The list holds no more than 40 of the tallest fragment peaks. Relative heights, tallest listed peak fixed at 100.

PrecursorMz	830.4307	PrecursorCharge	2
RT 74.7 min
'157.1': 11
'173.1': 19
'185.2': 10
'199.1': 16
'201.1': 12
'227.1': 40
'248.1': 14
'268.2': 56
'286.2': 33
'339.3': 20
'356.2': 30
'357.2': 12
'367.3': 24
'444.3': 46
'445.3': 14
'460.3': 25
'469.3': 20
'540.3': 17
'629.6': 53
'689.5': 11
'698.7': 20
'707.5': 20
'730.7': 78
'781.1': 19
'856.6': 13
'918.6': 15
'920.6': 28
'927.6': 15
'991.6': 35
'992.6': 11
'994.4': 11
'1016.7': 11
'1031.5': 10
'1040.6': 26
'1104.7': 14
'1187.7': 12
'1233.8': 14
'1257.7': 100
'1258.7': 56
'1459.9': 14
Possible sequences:
- VTPEELATM(+15.99)VEPSLK | 99%
Cleavages seen: 7 of 14
Protein: Rhoptry kinase family protein ROP11 (Incomplete catalytic triad) (ROP11, S8G6C2)
Protein positions: 134-148
Order not fixed by the main ion series: P3-E4, T8-E11, P12-K15
Identified fragments: {"a2": 173.1, "b2": 201.1, "y4": 444.3, "y4 M+1": 445.3, "y13 2+": 730.7, "y14 2+": 781.1, "y8": 920.6, "y9": 991.6, "y9 M+1": 992.6, "y10": 1104.7, "y11": 1233.8, "y13": 1459.9}

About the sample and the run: Taxon: Toxoplasma gondii. Cleavage enzyme: trypsin. Which instrument? Orbitrap Eclipse. MS2 resolution: low (0.5 m/z tolerance).